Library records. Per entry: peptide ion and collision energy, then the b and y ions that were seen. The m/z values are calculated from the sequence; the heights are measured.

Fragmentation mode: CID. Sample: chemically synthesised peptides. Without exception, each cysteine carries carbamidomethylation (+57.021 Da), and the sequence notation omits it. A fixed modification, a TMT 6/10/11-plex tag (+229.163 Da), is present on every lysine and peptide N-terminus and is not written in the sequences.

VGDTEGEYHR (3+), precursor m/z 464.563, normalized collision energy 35
156.593 / 2 [y2^2]
175.119 / 15 [y1]
238.124 / 11 [y3^2]
302.646 / 3 [y4^2]
312.178 / 8 [y2]
329.239 / 4 [b1]
331.156 / 38 [y5^2]
386.260 / 10 [b2]
395.678 / 4 [y6^2]
446.201 / 100 [y7^2]
475.241 / 26 [y3]
501.287 / 37 [b3]
503.715 / 2 [y8^2]
532.226 / 2 [y9^2]
602.335 / 26 [b4]
604.284 / 11 [y4]
609.285 / 14 [b9^2]
661.305 / 42 [y5]
731.377 / 18 [b5]
788.399 / 8 [b6]
790.348 / 3 [y6]
917.441 / 6 [b7]
1080.505 / 2 [b8]

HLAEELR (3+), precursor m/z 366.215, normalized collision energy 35
175.119 / 12 [y1]
184.118 / 8 [b1^2]
240.660 / 60 [b2^2]
276.179 / 66 [b3^2]
288.203 / 41 [y2]
309.166 / 7 [y5^2]
340.700 / 29 [b4^2]
405.221 / 45 [b5^2]
417.246 / 26 [y3]
461.763 / 1 [b6^2]
480.313 / 31 [b2]
546.288 / 100 [y4]
551.350 / 8 [b3]
617.325 / 38 [y5]
680.393 / 1 [b4]
730.409 / 3 [y6]

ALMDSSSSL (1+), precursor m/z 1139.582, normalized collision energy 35
414.291 / 14 [b2]
545.332 / 15 [b3]
660.359 / 100 [b4]
747.391 / 21 [b5]
834.423 / 26 [b6]
839.382 / 2 [y8]
921.455 / 29 [b7]
1008.487 / 32 [b8]

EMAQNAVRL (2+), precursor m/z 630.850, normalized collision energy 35
229.658 / 3 [y4^2]
288.203 / 8 [y2]
350.709 / 3 [y6^2]
359.213 / 51 [b1]
387.271 / 5 [y3]
458.309 / 13 [y4]
490.253 / 44 [b2]
561.290 / 46 [b3]
565.303 / 100 [b8^2]
572.352 / 15 [y5]
689.349 / 49 [b4]
700.410 / 18 [y6]
771.447 / 41 [y7]
803.392 / 41 [b5]
874.429 / 74 [b6]
902.488 / 72 [y8]
973.497 / 51 [b7]

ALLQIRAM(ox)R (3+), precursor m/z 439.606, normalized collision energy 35
395.721 / 50 [y6^2]
414.291 / 50 [b2]
527.375 / 100 [b3]
549.293 / 100 [y4]
571.849 / 50 [b8^2]

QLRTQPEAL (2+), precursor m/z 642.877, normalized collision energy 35
358.229 / 6 [b1]
364.734 / 2 [b4^2]
429.234 / 26 [y4]
471.313 / 4 [b2]
477.290 / 6 [b6^2]
541.811 / 100 [b7^2]
557.293 / 2 [y5]
577.330 / 54 [b8^2]
627.414 / 5 [b3]
728.462 / 3 [b4]
814.442 / 4 [y7]
856.520 / 18 [b5]
927.526 / 10 [y8]
1082.616 / 2 [b7]
1153.653 / 1 [b8]

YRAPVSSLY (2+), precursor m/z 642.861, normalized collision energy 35
295.165 / 4 [y2]
359.216 / 2 [b4^2]
393.234 / 2 [b1]
408.750 / 5 [b5^2]
452.266 / 9 [b6^2]
469.229 / 3 [y4]
495.782 / 65 [b7^2]
549.335 / 7 [b2]
552.324 / 100 [b8^2]
620.372 / 9 [b3]
665.350 / 2 [y6]
736.388 / 3 [y7]
816.493 / 8 [b5]
892.489 / 4 [y8]
903.525 / 7 [b6]
990.557 / 20 [b7]
1103.641 / 8 [b8]

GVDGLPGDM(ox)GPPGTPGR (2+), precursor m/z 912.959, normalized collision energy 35
287.192 / 3 [b1]
329.193 / 5 [y3]
386.260 / 7 [b2]
430.241 / 2 [y4]
487.262 / 1 [y5]
500.729 / 6 [y10^2]
501.287 / 100 [b3]
558.308 / 18 [b4]
584.315 / 3 [y6]
671.393 / 56 [b5]
681.368 / 7 [y7]
720.333 / 1 [y15^2]
738.389 / 6 [y8]
768.445 / 2 [b6]
825.467 / 3 [b7]
885.425 / 64 [y9]
940.494 / 90 [b8]
1000.452 / 1 [y10]
1057.473 / 2 [y11]
1087.529 / 4 [b9]
1144.551 / 4 [b10]
1154.526 / 39 [y12]
1267.610 / 2 [y13]
1324.631 / 62 [y14]
1439.658 / 4 [y15]
1496.725 / 4 [b14]

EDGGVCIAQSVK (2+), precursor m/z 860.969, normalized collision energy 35
359.213 / 18 [b1]
376.276 / 44 [y1]
474.240 / 100 [b2]
475.344 / 32 [y2]
531.261 / 7 [b3]
562.376 / 39 [y3]
588.283 / 19 [b4]
687.351 / 33 [b5]
690.435 / 25 [y4]
761.472 / 56 [y5]
874.556 / 15 [y6]
960.466 / 34 [b7]
1031.503 / 31 [b8]
1034.587 / 44 [y7]
1133.655 / 6 [y8]
1159.562 / 30 [b9]
1190.677 / 8 [y9]
1246.594 / 17 [b10]
1247.698 / 99 [y10]
1345.662 / 18 [b11]
1362.725 / 17 [y11]

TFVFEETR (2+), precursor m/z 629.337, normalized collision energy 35
276.167 / 51 [y2]
331.218 / 16 [b1]
405.209 / 34 [y3]
478.286 / 22 [b2]
534.252 / 6 [y4]
577.355 / 46 [b3]
681.320 / 22 [y5]
724.423 / 35 [b4]
780.389 / 21 [y6]
853.466 / 77 [b5]
927.457 / 44 [y7]
982.508 / 100 [b6]
1083.556 / 24 [b7]

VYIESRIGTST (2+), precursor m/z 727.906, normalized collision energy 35
329.239 / 48 [b1]
478.251 / 2 [y5]
489.285 / 21 [b6^2]
492.302 / 47 [b2]
545.827 / 5 [b7^2]
574.337 / 5 [b8^2]
605.386 / 37 [b3]
624.861 / 10 [b9^2]
634.352 / 4 [y6]
668.377 / 35 [b10^2]
721.384 / 79 [y7]
734.429 / 61 [b4]
821.461 / 7 [b5]
850.427 / 23 [y8]
963.511 / 25 [y9]
977.562 / 6 [b6]
1090.646 / 3 [b7]
1126.574 / 100 [y10]